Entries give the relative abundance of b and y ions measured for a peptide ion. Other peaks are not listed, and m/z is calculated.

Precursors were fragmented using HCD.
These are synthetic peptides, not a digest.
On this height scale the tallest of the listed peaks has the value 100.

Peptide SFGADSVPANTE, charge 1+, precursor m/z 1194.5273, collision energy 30
148.06=1 = y1
235.11=3 = b2
249.11=3 = y2
292.13=3 = b3
363.15=9 = y3
478.19=7 = b5
531.24=100 = y5
565.23=2 = b6
630.31=3 = y6
664.29=3 = b7

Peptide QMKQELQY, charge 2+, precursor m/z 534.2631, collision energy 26
182.08=100 = y1
260.11=5 = b2
310.14=22 = y2
379.70=16 = b6²⁺
443.73=28 = b7²⁺
516.26=6 = b4
645.30=13 = b5
758.39=38 = b6
808.42=17 = y6
886.45=22 = b7
939.46=22 = y7

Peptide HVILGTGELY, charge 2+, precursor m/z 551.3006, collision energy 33
182.08=56 = y1
237.13=20 = b2
295.17=23 = y2
350.22=23 = b3
404.22=2 = b8²⁺
463.30=20 = b4
520.32=11 = b5
621.37=12 = b6
678.39=24 = b7
807.44=100 = b8
920.52=16 = b9

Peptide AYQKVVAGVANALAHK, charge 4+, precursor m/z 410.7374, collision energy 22
147.11=18 = y1
235.11=20 = b2
270.17=3 = y5²⁺
284.17=10 = y2
295.67=6 = b5²⁺
317.85=8 = y10³⁺
327.19=9 = y6²⁺
345.20=7 = b6²⁺
350.87=4 = y11³⁺
355.21=20 = y3
362.71=28 = y7²⁺
363.17=8 = b3
380.72=3 = b7²⁺
412.24=14 = y8²⁺
426.59=9 = y13³⁺
440.75=70 = y9²⁺
458.77=8 = b9²⁺
468.29=23 = y4
469.28=32 = y14³⁺
476.27=100 = y10²⁺
491.26=9 = b4
494.28=8 = b10²⁺
523.64=42 = y15³⁺
525.81=21 = y11²⁺
539.33=17 = y5
551.31=12 = b11²⁺
575.34=9 = y12²⁺
586.82=7 = b12²⁺
590.33=36 = b5
639.39=8 = y13²⁺
653.37=30 = y6
689.40=10 = b6
724.41=33 = y7
817.46=9 = b8
880.50=3 = y9
916.53=3 = b9
987.56=3 = b10

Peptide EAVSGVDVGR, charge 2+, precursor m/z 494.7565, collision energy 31
175.12=4 = y1
201.09=38 = b2
232.14=6 = y2
273.16=2 = y5²⁺
300.16=6 = b3
331.21=26 = y3
446.24=25 = y4
545.30=10 = y5
602.33=43 = y6
689.36=100 = y7
788.43=25 = y8

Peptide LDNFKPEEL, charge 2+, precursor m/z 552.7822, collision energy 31
132.10=63 = y1
229.12=74 = b2
343.16=31 = b3
487.24=100 = y4
490.23=14 = b4
615.33=50 = y5
762.40=30 = y6
844.42=21 = b7
876.45=65 = y7
973.46=33 = b8
991.47=64 = y8

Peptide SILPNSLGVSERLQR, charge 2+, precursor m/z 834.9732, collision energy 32
175.12=27 = y1
201.12=36 = b2
572.36=9 = y4
678.37=100 = y12²⁺
734.92=27 = y13²⁺
1355.74=9 = y12